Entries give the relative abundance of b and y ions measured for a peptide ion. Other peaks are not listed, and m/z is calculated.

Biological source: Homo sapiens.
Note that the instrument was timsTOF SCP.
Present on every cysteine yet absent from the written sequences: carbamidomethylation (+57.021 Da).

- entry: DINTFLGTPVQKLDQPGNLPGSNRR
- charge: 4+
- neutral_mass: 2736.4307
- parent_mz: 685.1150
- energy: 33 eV
m/z;rel. int.;annotation
331.220;19;y2
343.161;40;b3
400.230;100;y7 2+
444.209;52;b4
485.762;28;y9 2+
534.289;69;y10 2+
589.316;69;y5
591.277;23;b5
598.318;33;y11 2+
655.832;52;y12 2+
686.369;11;y6
704.361;59;b6
712.374;44;y13 2+
776.421;76;y14 2+
840.450;53;y15 2+
938.511;31;y17 2+
1017.546;52;y19 2+
1147.622;12;y21 2+
//

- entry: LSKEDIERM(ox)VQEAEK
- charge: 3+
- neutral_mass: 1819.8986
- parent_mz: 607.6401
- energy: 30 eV
m/z;rel. int.;annotation
329.218;65;b3
347.193;78;y3
458.261;43;b4
486.261;83;b8 2+
573.288;24;b5
604.294;58;y5
609.313;55;b10 2+
673.343;68;b11 2+
682.330;63;y11 2+
746.851;70;y12 2+
810.898;76;y13 2+
837.904;100;b14 2+
850.398;47;y7
854.415;64;y14 2+
//

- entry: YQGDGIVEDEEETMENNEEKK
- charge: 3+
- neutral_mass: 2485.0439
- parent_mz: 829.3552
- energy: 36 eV
m/z;rel. int.;annotation
275.208;91;y2
292.129;72;b2
464.178;64;b4
521.199;44;b5
634.283;66;b6
647.336;75;y5
733.352;65;b7
755.322;71;y12 2+
761.379;69;y6
862.394;49;b8
877.357;100;y14 2+
926.891;50;y15 2+
977.421;37;b9
983.433;40;y16 2+
1011.944;77;y17 2+
1021.462;47;y8
1097.968;83;y19 2+
1122.510;55;y9
1161.998;30;y20 2+
1251.552;27;y10
//